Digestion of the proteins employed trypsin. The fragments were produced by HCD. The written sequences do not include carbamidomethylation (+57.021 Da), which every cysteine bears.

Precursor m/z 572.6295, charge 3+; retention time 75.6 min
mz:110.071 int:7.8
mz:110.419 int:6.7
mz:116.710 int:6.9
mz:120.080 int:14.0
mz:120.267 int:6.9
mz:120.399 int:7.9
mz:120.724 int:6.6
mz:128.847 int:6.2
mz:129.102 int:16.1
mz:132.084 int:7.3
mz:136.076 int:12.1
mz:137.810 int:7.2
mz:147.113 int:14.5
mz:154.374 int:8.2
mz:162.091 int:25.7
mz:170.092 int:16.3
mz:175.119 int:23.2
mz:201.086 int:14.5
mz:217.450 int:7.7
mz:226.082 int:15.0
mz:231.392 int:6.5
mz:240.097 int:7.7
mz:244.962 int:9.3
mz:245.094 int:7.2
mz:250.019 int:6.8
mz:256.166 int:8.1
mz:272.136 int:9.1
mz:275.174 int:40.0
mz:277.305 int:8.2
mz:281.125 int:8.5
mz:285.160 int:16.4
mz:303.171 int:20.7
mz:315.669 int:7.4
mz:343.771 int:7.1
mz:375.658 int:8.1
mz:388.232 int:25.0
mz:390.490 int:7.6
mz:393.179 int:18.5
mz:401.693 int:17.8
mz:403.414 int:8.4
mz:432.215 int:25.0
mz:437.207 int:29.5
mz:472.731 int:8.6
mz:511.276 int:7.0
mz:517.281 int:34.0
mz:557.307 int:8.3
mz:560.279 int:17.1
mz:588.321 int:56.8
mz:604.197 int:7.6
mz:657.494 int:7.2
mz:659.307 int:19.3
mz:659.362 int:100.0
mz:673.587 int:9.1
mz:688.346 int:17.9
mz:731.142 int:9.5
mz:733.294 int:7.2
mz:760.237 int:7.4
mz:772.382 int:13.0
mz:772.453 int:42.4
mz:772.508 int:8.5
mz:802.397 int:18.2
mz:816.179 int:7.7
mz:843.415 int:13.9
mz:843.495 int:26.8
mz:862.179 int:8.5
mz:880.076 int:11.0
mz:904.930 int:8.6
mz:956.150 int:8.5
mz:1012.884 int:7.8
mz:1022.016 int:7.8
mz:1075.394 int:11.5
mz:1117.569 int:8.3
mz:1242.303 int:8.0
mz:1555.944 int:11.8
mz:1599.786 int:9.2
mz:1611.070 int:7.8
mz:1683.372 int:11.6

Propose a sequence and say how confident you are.
[Acetyl]-FLEQQNAALAAEVNR
Chance of being right: 99%

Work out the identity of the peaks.
- 659.362: y6
- 588.321: y5
- 275.174: a2
- 517.281: y4
- 162.091: a1
- 432.215: b3
- 388.232: y3
- 175.119: y1
- 303.171: b2
- 688.346: b5
- 560.279: b4
- 285.160: b2-18
- 120.080: Imm-F
- 272.136: y2-17
- 256.166: internal AAL

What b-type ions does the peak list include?
b2, b3, b4 and b5.

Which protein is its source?
Desmin (DES, P17661), residues 128 to 142.

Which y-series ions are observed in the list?
y1, y3, y4, y5 and y6.

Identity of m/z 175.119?
The ion observed at m/z 175.119 is y1. It represents the last residue (R), charge 1+.